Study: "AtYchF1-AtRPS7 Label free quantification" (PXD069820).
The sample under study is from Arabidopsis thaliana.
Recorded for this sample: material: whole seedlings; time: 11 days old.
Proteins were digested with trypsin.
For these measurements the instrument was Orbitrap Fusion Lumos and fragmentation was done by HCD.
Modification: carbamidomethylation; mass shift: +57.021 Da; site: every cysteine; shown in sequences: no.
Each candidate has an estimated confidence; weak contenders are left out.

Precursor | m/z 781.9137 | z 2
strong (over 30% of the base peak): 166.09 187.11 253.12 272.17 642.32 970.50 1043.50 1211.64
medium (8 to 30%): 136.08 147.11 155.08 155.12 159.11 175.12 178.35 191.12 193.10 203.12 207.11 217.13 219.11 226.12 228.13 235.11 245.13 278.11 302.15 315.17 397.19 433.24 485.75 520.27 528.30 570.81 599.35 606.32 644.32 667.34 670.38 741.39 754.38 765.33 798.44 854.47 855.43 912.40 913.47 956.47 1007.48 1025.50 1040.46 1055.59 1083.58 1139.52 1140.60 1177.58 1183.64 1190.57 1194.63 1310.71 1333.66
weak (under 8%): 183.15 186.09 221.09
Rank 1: KVSVGQAQDGIGAVSF, probability 99%
Modifications: none | Elemental formula: C68H111N19O23 | Calculated monoisotopic mass: 1561.8100 Da | Cleavages seen: 10 of 15 | Measured neutral mass: 1561.813 Da | Specificity: one end was not made by the enzyme
Peak assignments: 166.09 (y1); 228.13 (internal-GIG); 235.11 (y2-H2O); 253.12 (y2); 315.17 (internal-GAVS); 485.75 (b10++); 570.81 (b12++); 599.35 (b6); 606.32 (b13++); 670.38 (b7); 798.44 (b8); 913.47 (b9); 970.50 (b10); 1055.59 (a11); 1083.58 (b11); 1140.60 (b12); 1183.64 (a13); 1194.63 (b13-NH3); 1211.64 (b13); 1310.71 (b14)